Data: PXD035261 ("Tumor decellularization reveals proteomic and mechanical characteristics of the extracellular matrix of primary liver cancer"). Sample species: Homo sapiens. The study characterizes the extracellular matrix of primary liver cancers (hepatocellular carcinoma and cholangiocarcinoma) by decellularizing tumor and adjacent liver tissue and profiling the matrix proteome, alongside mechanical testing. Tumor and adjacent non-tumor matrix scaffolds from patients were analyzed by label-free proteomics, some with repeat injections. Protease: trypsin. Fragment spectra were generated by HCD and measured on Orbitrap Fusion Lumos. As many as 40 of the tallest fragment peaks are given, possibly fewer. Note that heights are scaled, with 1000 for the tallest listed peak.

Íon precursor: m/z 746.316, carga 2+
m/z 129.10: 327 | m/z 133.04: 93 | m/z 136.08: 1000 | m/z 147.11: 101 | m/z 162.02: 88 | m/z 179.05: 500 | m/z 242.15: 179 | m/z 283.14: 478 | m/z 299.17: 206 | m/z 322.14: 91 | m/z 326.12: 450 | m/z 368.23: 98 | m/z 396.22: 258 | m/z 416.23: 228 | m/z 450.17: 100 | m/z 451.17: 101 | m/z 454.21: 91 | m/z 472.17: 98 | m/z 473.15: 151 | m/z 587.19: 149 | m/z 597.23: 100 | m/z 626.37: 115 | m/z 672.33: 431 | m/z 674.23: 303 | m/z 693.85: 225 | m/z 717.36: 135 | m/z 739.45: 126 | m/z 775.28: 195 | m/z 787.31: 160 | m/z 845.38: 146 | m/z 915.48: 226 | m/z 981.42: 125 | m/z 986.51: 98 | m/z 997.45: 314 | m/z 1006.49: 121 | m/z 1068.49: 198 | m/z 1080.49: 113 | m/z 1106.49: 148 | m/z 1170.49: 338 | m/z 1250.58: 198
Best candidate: SAYPGQITSNM[+15.9949]FC[+57.0215]
P(correct): 99%
PTMs: oxidation on M11 and carbamidomethylation on C13
Chemical formula: C63H94N16O22S2
Intensity explained: 53%
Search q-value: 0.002
Organism: Bos taurus
Neutral mass: 1490.617 Da
Order not fixed by the main ion series: S1-Y3, P4-I7
Fragment matches:
immonium Y 136.08
y1 179.05
PGQ internal 283.14
y2 326.12
y10 1170.49
y5 674.23
PGQI internal 396.22
GQI internal 299.17
y6 775.28
y3 473.15
y4 587.19
y10-CH4SO 1106.49
b7 717.36
TSNM[+15.9949] internal 450.17
immonium C(cam) 133.04
b3 322.14